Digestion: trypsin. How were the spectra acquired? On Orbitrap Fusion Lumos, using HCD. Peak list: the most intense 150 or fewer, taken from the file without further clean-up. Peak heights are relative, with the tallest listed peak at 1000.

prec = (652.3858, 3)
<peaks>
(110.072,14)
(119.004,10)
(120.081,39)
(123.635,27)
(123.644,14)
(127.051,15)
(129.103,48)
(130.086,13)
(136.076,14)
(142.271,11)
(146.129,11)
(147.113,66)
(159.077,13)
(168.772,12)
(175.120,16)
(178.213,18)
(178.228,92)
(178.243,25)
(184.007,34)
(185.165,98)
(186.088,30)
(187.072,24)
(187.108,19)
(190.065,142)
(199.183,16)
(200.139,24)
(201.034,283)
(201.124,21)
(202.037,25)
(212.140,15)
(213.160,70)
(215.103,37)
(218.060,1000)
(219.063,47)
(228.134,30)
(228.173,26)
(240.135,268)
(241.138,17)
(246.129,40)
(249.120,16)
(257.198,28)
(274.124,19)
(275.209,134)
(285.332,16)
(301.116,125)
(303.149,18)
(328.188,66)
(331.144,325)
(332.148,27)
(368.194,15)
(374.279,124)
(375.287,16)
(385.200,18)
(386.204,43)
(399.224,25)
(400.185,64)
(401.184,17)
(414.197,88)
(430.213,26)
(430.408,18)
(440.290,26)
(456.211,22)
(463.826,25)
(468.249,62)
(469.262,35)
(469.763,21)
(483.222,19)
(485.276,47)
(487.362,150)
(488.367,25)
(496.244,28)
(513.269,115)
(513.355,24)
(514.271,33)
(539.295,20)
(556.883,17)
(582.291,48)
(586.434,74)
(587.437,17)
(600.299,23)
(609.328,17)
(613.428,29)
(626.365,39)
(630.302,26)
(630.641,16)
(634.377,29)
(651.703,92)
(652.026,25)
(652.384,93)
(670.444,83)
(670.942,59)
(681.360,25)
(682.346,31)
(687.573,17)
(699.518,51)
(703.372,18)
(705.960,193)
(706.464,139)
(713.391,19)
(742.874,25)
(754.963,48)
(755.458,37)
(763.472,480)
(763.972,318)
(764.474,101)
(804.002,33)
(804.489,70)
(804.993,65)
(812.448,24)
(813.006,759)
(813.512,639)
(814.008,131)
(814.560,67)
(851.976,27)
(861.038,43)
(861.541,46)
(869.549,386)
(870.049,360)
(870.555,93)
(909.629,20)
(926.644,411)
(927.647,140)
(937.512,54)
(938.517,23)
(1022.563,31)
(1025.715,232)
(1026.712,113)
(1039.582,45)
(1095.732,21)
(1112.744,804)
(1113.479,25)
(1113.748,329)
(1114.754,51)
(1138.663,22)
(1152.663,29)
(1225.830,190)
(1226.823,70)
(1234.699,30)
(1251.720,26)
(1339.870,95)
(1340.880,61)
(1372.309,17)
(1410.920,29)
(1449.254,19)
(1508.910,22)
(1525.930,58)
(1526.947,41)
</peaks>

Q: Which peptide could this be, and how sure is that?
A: GC(cam)IVDANLSVLNLVIVKK
Match confidence: near certain

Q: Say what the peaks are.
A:
ion	m/z
y1-H2O	129.103
y1-NH3	130.086
y1	147.113
DA-CO internal	159.077
IV-CO internal	185.165
AN internal	186.088
DA internal	187.072
SV internal	187.108
a2	190.065
NL-CO internal	200.139
LS internal	201.124
IV internal	213.160
VD internal	215.103
b2	218.060
b2 isotope	219.063
NL internal	228.134
VK internal	228.173
C(cam)I-CO internal	246.129
y2-H2O	257.198
C(cam)I internal	274.124
y2	275.209
DAN internal	301.116
a3	303.149
IVD internal	328.188
b3	331.144
b3 isotope	332.148
y3	374.279
y3 isotope	375.287
ANLS internal	386.204
IVDA internal	399.224
VDAN internal	400.185
DANL internal	414.197
b4	430.213
VLNL internal	440.290
y8 2+	463.826
y4	487.362
y4 isotope	488.367
y9 2+	513.355
y10 2+	556.883
y5	586.434
y5 isotope	587.437
p 3+	652.384
y12 2+	670.444
y12 2+ isotope	670.942
y6	699.518
y13 2+	705.960
y13 2+ isotope	706.464
y14-NH3 2+	754.963
y14 2+	763.472
y14 2+ isotope	763.972
y14 2+ 2nd isotope	764.474
y15-H2O 2+	804.002
y15-NH3 2+	804.489
y15-NH3 2+ isotope	804.993
y15 2+	813.006
y15 2+ isotope	813.512
y15 2+ 2nd isotope	814.008
y16-NH3 2+	861.038
y16-NH3 2+ isotope	861.541
y16 2+	869.549
y16 2+ isotope	870.049
y16 2+ 2nd isotope	870.555
y8	926.644
y8 isotope	927.647
y9	1025.715
y9 isotope	1026.712
y10	1112.744
y10 isotope	1113.748
y10 2nd isotope	1114.754
y11	1225.830
y12	1339.870
y12 isotope	1340.880
y13	1410.920
y14-NH3	1508.910
y14	1525.930

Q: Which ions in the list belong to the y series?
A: y1, y2, y3, y4, y5, y6, y8, y9, y10, y11, y12, y13, y14, y15 and y16.

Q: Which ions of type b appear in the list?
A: b2, b3 and b4.

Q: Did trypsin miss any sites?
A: It contains 1, located after K17.

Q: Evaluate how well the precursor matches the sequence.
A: Computed m/z 652.3834, giving +3.6 ppm error.